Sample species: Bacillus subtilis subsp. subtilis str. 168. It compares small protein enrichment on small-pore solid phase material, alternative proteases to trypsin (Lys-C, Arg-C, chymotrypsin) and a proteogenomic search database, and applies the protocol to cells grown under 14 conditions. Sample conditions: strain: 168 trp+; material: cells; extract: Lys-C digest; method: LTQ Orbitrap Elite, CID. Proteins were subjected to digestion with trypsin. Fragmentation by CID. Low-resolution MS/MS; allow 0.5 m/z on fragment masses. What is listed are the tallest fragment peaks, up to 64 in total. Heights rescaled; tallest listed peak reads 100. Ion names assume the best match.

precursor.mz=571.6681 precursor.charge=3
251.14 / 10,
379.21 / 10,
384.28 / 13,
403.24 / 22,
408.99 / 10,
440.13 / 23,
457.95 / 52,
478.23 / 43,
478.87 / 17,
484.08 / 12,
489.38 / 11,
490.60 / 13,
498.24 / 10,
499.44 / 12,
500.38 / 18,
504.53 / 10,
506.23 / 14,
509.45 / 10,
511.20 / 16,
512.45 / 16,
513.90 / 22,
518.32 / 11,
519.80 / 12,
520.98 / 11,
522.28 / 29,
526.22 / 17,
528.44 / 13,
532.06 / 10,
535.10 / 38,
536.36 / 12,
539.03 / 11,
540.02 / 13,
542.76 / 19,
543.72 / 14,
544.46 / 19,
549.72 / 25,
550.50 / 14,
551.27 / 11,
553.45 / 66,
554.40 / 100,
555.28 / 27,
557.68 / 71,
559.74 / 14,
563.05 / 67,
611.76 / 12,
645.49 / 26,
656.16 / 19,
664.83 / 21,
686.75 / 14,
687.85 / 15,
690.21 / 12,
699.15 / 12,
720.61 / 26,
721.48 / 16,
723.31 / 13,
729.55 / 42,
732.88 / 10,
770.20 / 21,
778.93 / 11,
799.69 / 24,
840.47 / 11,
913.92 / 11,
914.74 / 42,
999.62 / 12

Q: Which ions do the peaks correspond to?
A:
y7	645.49
y9	914.74
y9^2+	457.95
y11^2+	557.68
y14^2+	729.55
b7	799.69
b8^2+	478.23
b9^2+	535.10
b13^2+	699.15
y5-18	499.44
y5-17	500.38

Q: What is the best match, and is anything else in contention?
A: (carb)-LVETLAERIAGTVLGK, probability 85%

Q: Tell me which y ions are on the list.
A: y7, y9, y11 and y14.